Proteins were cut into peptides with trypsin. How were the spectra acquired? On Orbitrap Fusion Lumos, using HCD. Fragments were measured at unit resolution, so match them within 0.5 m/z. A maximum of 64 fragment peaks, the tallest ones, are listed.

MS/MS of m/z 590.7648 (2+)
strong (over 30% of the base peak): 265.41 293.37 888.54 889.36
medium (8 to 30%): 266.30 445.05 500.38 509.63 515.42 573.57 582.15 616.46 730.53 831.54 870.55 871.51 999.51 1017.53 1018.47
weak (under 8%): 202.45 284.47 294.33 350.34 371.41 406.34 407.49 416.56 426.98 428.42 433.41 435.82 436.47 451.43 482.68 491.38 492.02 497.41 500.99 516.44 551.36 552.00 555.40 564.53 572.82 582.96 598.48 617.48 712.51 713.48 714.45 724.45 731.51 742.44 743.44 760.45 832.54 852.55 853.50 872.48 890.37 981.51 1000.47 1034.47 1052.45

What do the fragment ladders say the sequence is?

Precursor m/z 590.7648, charge 2+, neutral mass 1179.515 Da.

In the y series, reading runs from the C-terminus and begins at water plus a proton (19.018):
y2 284.47: +265.45 = possibly H + K/Q
y3 371.41: +86.94 = S
y4 428.42: +57.01 = G
y5 515.42: +87.00 = S
y6 616.46: +101.04 = T
y7 730.53: +114.07 = N
y8 831.54: +101.01 = T
y9 888.54: +57.00 = G
Delta mass, final y ion to intact peptide (MH+): 291.98 = possibly E + Y

From the N-terminus, the b series, with one proton (1.007) as its origin:
b2 293.37: +292.36 = possibly E + Y
b3 350.34: +56.97 = G
b4 451.43: +101.09 = T

That gives {292.36}GTNTSGS{265.45}; these steps do not settle the rest.

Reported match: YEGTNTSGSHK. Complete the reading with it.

The gap of 292.36 is YE, calculated 292.106.
The gap of 265.45 is HK, calculated 265.154.
The peptide's calculated mass is 1179.516 Da.

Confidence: almost certain
Peak annotations: y2+ = 284.47 | y3+ = 371.41 | y4+ = 428.42 | y5+ = 515.42 | y6+ = 616.46 | y7+ = 730.53 | y8+ = 831.54 | y9+ = 888.54 | y9++ = 445.05 | y10++ = 509.63 | b2+ = 293.37 | b3+ = 350.34 | b4+ = 451.43 | y5-H2O+ = 497.41 | y6-H2O+ = 598.48 | y7-H2O+ = 712.51 | y7-NH3+ = 713.48 | y9-H2O+ = 870.55 | y10-H2O+ = 999.51 | y10-H2O++ = 500.38 | b4-H2O+ = 433.41 | a2+ = 265.41 | y10+ or b10-NH3+ = 1017.53 | precursor-H2O++ = 582.15 | y5+ 13C = 516.44 | y6+ 13C = 617.48 | y7+ 13C = 731.51 | y8+ 13C = 832.54 | y9+ 13C = 889.36 | y10-H2O+ 13C = 1000.47